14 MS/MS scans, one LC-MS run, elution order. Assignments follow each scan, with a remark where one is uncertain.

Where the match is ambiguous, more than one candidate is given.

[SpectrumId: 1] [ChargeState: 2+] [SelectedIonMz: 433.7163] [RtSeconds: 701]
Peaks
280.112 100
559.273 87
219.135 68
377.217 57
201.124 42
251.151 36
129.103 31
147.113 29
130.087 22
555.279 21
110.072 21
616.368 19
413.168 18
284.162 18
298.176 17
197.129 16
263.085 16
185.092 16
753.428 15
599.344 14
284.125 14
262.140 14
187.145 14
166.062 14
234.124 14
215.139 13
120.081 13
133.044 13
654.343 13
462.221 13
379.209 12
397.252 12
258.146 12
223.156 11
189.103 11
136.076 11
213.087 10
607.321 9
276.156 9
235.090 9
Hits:
  DPVSASYK	probable
Formula: C38H59N9O14
What each peak is: 147.113 y1+, 555.279 y5+, 654.343 y6+, 213.087 b2+, 129.103 y1-H2O+, 130.087 y1-NH3+, 185.092 a2+, 284.162 a3+, 136.076 Y immonium

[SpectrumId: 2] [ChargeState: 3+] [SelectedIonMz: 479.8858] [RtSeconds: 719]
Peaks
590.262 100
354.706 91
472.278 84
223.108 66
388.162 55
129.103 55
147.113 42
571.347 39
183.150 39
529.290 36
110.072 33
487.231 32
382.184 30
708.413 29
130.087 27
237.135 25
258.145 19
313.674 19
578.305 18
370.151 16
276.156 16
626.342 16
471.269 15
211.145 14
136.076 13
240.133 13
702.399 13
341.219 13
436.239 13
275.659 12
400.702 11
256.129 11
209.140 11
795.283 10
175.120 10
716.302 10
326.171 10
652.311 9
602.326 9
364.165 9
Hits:
  QC[Carbamidomethyl]SHAGGNPPAWR	probable
Formula: C60H88N22O18S
What each peak is: 175.120 y1+, 529.290 y4+, 626.342 y5+, 313.674 y5++, 795.283 b8-NH3+, 110.072 H immonium

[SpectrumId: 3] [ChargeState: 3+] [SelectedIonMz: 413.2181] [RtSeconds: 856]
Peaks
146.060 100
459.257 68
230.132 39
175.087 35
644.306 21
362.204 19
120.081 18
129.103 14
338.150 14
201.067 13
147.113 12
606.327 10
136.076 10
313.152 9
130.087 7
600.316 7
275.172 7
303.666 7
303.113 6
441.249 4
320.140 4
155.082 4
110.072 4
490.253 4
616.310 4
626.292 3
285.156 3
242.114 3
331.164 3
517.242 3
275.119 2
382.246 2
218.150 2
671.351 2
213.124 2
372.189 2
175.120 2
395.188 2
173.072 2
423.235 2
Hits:
  KALSAGGYDVEK	possible
What each peak is: 147.113 y1+, 490.253 y4+, 129.103 y1-H2O+, 130.087 y1-NH3+, 382.246 b4-H2O+, 136.076 Y immonium

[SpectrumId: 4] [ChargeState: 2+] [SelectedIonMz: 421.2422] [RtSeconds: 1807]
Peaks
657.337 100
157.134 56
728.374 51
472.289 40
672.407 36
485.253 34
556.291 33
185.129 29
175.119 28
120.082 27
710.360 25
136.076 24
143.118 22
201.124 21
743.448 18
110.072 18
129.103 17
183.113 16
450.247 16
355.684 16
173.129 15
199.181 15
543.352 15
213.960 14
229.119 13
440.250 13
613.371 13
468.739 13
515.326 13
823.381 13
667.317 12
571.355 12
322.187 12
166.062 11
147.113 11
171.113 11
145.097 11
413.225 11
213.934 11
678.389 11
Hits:
  VEIEVPR	likely
What each peak is: 175.119 y1+, 613.371 y5+, 229.119 b2+, 201.124 a2+

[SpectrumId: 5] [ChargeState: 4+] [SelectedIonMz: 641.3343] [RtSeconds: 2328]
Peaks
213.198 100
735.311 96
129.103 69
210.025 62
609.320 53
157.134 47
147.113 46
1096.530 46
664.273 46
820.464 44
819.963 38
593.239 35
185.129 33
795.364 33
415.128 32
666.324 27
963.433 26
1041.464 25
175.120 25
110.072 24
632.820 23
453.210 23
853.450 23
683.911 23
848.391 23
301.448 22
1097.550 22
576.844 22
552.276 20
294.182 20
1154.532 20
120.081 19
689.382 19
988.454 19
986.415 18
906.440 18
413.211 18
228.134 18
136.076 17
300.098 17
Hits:
  HDLSVNEEGSQTISAQKIIVHEK	probable
Formula: C109H180N32O39
What each peak is: 147.113 y1+, 413.211 y3+, 576.844 y10++, 683.911 y12++, 819.963 y15++, 453.210 b4+, 552.276 b5+, 666.324 b6+, 795.364 b7+, 129.103 y1-H2O+, 963.433 b9-H2O+, 110.072 H immonium, 820.464 y15++ M+1

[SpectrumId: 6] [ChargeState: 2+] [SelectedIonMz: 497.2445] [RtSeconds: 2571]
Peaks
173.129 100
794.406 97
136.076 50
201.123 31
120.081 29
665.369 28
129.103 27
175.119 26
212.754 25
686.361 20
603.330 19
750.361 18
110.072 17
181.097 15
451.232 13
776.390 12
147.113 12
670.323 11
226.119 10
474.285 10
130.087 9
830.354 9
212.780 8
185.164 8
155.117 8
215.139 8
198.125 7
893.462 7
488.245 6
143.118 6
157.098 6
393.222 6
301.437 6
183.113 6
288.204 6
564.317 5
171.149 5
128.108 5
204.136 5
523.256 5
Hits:
  GSVM[Oxidation]EWLR	probable
Formula: C43H68N12O13S
What each peak is: 175.119 y1+, 288.204 y2+, 474.285 y3+, 603.330 y4+, 750.361 y5+, 686.361 y5-CH4SO+, 226.119 b3-H2O+, 488.245 prec-H2O++

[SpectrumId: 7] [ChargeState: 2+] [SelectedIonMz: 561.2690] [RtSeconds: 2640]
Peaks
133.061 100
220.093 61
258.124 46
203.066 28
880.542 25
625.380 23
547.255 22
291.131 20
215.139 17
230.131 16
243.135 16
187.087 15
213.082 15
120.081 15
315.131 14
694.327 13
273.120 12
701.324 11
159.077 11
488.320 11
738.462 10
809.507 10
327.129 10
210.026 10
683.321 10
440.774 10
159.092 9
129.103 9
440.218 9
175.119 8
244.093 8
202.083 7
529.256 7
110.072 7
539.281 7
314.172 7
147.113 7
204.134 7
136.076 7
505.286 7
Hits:
  ADQLFPMDGK	probable
Formula: C49H76N12O16S
What each peak is: 147.113 y1+, 204.134 y2+, 547.255 y5+, 694.327 y6+, 315.131 b3+, 129.103 y1-H2O+, 159.077 a2+, 120.081 F immonium
Probable second peptide in the scan: LEAALHSLLR, 2+, precursor 561.83. Ions: 175.119 y1+, 243.135 b2+, 314.172 b3+, 488.320 y4+, 625.380 y5+, 738.462 y6+, 880.542 y8+

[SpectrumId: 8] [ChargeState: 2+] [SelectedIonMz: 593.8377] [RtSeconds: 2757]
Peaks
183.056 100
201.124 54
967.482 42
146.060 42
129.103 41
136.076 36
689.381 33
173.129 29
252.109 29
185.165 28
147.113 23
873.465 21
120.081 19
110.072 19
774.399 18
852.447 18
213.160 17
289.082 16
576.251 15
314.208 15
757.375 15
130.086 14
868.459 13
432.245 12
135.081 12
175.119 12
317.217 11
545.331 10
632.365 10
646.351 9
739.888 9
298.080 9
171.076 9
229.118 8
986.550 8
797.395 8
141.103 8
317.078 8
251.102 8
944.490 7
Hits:
  SLLVQAEGIEK	confident
Formula: C52H91N13O18
What each peak is: 147.113 y1+, 774.399 y7+, 873.465 y8+, 986.550 y9+, 201.124 b2+, 314.208 b3+, 129.103 y1-H2O+, 130.086 y1-NH3+, 757.375 y7-NH3+, 173.129 a2+

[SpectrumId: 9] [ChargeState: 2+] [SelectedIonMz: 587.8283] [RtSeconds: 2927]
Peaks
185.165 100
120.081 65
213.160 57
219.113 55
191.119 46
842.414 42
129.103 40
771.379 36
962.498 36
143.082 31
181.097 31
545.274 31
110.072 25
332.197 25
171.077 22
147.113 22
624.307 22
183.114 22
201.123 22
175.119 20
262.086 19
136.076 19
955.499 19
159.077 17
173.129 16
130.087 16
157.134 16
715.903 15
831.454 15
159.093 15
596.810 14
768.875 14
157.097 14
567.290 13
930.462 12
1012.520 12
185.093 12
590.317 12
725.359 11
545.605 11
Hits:
  IVMGAITDAVGK	probable
Formula: C51H91N13O16S
What each peak is: 147.113 y1+, 590.317 y6+, 831.454 y9+, 962.498 y10+, 213.160 b2+, 129.103 y1-H2O+, 130.087 y1-NH3+, 185.165 a2+

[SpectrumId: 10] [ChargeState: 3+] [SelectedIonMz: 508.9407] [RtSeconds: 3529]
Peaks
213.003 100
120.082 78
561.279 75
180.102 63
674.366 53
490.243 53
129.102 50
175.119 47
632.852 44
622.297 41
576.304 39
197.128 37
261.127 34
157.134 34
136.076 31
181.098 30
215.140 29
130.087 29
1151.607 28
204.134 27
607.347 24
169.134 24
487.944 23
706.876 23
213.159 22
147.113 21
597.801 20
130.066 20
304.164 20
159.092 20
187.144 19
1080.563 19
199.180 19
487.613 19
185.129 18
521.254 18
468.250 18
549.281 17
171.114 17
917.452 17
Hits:
  IM[Oxidation]IALLDRDYTGK	confident
Formula: C67H113N17O21S
What each peak is: 147.113 y1+, 204.134 y2+, 468.250 y4+, 1080.563 y9+, 1151.607 y10+, 576.304 y10++, 632.852 y11++, 261.127 b2+, 129.102 y1-H2O+, 130.087 y1-NH3+, 197.128 b2-CH4SO+, 136.076 Y immonium

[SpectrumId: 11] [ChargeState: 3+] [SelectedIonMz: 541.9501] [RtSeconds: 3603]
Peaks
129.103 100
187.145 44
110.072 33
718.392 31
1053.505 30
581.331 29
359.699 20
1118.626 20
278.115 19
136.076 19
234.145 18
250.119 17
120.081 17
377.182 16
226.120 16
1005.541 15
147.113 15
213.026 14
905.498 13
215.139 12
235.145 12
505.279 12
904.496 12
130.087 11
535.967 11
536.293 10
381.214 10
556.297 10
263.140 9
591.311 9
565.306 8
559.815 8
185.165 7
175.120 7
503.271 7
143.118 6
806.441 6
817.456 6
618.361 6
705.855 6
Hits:
  TLLDKPLYNDFER	probable
Formula: C74H114N18O23
What each peak is: 175.120 y1+, 226.120 y3++, 1053.505 y8+, 215.139 b2+, 187.145 a2+, 120.081 F immonium, 136.076 Y immonium

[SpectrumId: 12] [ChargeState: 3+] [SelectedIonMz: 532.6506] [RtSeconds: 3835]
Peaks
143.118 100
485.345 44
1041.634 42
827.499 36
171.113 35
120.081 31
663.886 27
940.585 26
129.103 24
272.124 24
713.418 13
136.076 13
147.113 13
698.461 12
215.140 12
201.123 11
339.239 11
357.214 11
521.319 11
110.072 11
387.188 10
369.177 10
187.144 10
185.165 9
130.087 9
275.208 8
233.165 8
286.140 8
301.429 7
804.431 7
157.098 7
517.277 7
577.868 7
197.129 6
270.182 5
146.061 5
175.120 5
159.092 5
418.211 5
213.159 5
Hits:
  GLVGDITLENVPLKK	confident
Formula: C72H126N18O22
What each peak is: 147.113 y1+, 275.208 y2+, 485.345 y4+, 698.461 y6+, 827.499 y7+, 940.585 y8+, 1041.634 y9+, 521.319 y9++, 663.886 y12++, 713.418 y13++, 171.113 b2+, 270.182 b3+, 129.103 y1-H2O+, 130.087 y1-NH3+, 143.118 a2+, 157.098 internal VG, 185.165 internal LV-CO, 187.144 internal IT-CO, 197.129 internal VP, 213.159 internal LV, 215.140 internal IT, 272.124 internal VGD, 286.140 internal GDI, 339.239 internal PLK, 387.188 internal GDIT

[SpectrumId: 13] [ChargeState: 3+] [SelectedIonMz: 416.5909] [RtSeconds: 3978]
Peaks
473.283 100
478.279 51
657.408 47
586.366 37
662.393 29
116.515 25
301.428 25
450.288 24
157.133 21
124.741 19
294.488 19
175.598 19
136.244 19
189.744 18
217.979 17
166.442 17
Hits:
  HLGGILAIANIR	probable
Formula: C56H98N18O14
What each peak is: 473.283 y4+, 586.366 y5+, 657.408 y6+, 478.279 b5+, 662.393 b7+

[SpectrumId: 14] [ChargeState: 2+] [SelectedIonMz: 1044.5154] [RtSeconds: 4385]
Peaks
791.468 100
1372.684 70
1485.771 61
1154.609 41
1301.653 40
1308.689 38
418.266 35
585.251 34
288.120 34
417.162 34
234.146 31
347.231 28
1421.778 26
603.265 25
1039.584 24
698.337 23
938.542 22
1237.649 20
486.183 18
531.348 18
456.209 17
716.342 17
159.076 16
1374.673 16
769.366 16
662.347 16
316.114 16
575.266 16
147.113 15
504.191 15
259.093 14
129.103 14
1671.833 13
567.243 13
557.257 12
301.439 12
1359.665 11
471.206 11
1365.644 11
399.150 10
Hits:
  TGEESVLAM[Oxidation]DTFPYLALSK	confident
Formula: C93H146N20O32S
What each peak is: 147.113 y1+, 234.146 y2+, 347.231 y3+, 418.266 y4+, 531.348 y5+, 791.468 y7+, 938.542 y8+, 1039.584 y9+, 1154.609 y10+, 1301.653 y11+, 1372.684 y12+, 1485.771 y13+, 159.076 b2+, 288.120 b3+, 417.162 b4+, 504.191 b5+, 603.265 b6+, 716.342 b7+, 129.103 y1-H2O+, 1237.649 y11-CH4SO+, 1308.689 y12-CH4SO+, 1421.778 y13-CH4SO+, 399.150 b4-H2O+, 486.183 b5-H2O+, 585.251 b6-H2O+, 698.337 b7-H2O+, 769.366 b8-H2O+, 575.266 a6+, 259.093 internal EE, 316.114 internal GEE

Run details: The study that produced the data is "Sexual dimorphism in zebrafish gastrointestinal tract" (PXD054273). The biological source of the sample is Danio rerio. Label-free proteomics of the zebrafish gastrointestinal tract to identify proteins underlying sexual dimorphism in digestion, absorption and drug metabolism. Experimental condition: material: gastrointestinal tract. The digesting enzyme was trypsin. MS/MS on Q Exactive HF, fragmentation by HCD.